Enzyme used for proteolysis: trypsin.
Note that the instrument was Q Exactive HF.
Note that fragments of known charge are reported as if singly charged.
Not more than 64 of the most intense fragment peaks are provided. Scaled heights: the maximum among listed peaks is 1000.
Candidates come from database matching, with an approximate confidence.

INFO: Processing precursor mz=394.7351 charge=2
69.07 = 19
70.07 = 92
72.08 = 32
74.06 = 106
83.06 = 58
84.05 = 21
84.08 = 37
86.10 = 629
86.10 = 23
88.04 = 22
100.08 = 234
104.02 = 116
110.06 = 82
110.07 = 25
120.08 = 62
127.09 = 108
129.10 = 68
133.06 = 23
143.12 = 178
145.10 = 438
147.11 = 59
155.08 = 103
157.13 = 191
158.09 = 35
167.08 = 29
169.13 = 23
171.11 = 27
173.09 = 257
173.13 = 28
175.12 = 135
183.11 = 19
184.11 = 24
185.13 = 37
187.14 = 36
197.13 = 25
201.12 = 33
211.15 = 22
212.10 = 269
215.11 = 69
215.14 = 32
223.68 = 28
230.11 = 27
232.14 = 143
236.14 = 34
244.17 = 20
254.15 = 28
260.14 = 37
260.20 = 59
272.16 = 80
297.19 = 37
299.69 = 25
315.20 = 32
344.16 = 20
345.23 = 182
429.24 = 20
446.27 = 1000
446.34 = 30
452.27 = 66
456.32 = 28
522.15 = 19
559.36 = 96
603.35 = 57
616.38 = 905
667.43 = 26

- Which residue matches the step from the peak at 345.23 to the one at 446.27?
  Difference 101.04, in line with threonine (T) (residue mass 101.05).

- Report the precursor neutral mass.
  A neutral mass of 787.456 Da follows from (m/z − 1.00728) × 2.

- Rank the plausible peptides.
  ATGITLGR
Conf.: almost certain

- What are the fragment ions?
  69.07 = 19 none
70.07 = 92 none
72.08 = 32 none
74.06 = 106 imm. T
83.06 = 58 none
84.05 = 21 none
84.08 = 37 none
86.10 = 629 imm. L/I
86.10 = 23 none
88.04 = 22 none
100.08 = 234 none
104.02 = 116 none
110.06 = 82 none
110.07 = 25 none
120.08 = 62 none
127.09 = 108 none
129.10 = 68 none
133.06 = 23 none
143.12 = 178 int GI-CO
145.10 = 438 a(2)
147.11 = 59 none
155.08 = 103 b(2)-H2O
157.13 = 191 none
158.09 = 35 y(1)-NH3
167.08 = 29 none
169.13 = 23 none
171.11 = 27 int GI
173.09 = 257 b(2)
173.13 = 28 none
175.12 = 135 y(1)
183.11 = 19 none
184.11 = 24 none
185.13 = 37 none
187.14 = 36 int IT-CO
197.13 = 25 int IT-H2O
201.12 = 33 none
211.15 = 22 none
212.10 = 269 b(3)-H2O
215.11 = 69 y(2)-NH3
215.14 = 32 int IT
223.68 = 28 none
230.11 = 27 b(3)
232.14 = 143 y(2)
236.14 = 34 none
244.17 = 20 none
254.15 = 28 int TGI-H2O
260.14 = 37 none
260.20 = 59 none
272.16 = 80 int TGI
297.19 = 37 none
299.69 = 25 y(6)-H2O++
315.20 = 32 none
344.16 = 20 none
345.23 = 182 y(3)
429.24 = 20 none
446.27 = 1000 y(4)
446.34 = 30 none
452.27 = 66 none
456.32 = 28 none
522.15 = 19 none
559.36 = 96 y(5)
603.35 = 57 none
616.38 = 905 y(6)
667.43 = 26 none